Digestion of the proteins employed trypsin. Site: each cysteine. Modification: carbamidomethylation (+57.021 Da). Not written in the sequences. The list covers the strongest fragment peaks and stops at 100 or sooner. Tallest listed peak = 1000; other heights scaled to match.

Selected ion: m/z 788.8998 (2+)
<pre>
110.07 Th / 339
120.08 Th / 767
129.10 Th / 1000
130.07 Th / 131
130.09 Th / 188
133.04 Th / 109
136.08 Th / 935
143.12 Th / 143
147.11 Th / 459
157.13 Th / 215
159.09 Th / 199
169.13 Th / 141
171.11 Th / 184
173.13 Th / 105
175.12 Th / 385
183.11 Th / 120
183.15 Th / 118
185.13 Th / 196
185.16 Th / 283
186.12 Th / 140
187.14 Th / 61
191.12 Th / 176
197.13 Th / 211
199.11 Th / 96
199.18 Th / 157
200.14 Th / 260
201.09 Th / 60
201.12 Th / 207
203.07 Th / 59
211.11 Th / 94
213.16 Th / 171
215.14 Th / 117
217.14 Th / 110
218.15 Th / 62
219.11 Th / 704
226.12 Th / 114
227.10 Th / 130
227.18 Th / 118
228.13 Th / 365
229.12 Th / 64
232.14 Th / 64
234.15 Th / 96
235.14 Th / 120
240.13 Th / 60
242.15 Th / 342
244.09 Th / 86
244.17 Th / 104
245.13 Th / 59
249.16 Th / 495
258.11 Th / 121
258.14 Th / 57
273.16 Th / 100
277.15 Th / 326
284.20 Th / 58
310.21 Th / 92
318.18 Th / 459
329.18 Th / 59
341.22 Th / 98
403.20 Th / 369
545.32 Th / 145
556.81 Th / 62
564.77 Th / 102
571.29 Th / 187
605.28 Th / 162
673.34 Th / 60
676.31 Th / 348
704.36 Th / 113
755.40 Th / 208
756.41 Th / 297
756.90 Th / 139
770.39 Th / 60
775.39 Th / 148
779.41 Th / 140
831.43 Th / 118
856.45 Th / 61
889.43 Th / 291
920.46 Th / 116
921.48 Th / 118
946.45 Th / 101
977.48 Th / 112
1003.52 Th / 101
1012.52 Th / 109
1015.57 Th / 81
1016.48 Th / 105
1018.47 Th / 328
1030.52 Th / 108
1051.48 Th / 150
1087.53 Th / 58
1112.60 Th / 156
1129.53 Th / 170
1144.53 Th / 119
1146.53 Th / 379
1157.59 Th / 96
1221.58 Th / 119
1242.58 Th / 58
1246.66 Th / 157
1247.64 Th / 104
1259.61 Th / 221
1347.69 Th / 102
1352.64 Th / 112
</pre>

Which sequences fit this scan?
FAVLQENVAW[Oxidation]GNGR (confidence 0.90)

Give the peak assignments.
imm. F 120.08
b(2)+ 219.11
b(3)+ 318.18
y(1)+ 175.12
y(10)+ 1146.53
y(4)+ 403.20
y(6)+ 676.31
y(9)+ 1018.47
y(8)+ 889.43
y(11)+ 1259.61
imm. W 159.09
a(2)+ 191.12
y(5)+ 605.28
y(7)+ 775.39
y(10)-H2O++ 564.77
int. VLQ 341.22
y(2)+ 232.14
y(11)-NH3+ 1242.58
int. AVL 284.20

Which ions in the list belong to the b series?
b2 and b3.

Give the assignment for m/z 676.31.
m/z 676.31 is due to y(6)+, that is, the last 6 residues (AWGNGR), charge 1+.